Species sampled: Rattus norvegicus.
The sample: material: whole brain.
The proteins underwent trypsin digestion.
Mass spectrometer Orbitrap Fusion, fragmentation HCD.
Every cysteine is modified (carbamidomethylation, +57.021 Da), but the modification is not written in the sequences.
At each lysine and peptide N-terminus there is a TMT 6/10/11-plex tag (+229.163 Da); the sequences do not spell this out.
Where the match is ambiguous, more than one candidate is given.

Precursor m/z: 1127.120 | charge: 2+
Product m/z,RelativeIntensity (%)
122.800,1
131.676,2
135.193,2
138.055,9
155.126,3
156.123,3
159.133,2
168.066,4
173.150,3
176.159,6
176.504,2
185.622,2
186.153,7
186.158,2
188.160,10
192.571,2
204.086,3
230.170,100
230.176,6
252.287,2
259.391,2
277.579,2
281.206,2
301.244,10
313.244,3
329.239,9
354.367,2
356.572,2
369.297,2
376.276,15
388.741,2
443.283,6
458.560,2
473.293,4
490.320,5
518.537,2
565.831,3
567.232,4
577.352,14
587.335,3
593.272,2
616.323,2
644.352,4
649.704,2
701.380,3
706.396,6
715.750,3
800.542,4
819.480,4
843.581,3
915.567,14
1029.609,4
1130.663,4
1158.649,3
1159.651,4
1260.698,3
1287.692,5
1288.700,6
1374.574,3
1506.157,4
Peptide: VNKDNEEFIESNK (0.99)
Modified residues: only the fixed ones; Elemental formula: C90[13C]12H164N21[15N]3O32; Bonds covered: 12 of 12; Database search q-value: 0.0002; Source protein: Ceruloplasmin (Cp, A0A8I6A708); Location: 939-951; Taxon: Rattus norvegicus; Observed mass: 2252.225 Da; Order not fixed by the main ion series: none
Assigned peaks: 230.170 is intact tag, 376.276 is y1+, 915.567 is b4+, 577.352 is y3+, 301.244 is a1+, 329.239 is b1+, 443.283 is b2+, 1288.700 is b7+ isotope, 706.396 is y4+, 490.320 is y2+, 1287.692 is b7+, 473.293 is y2-NH3+, 800.542 is b3+, 1130.663 is a6+, 1159.651 is b6+ isotope, 1029.609 is b5+, 644.352 is b7++, 819.480 is y5+, 701.380 is internal NKDN, 587.335 is internal NKD, 1158.649 is b6+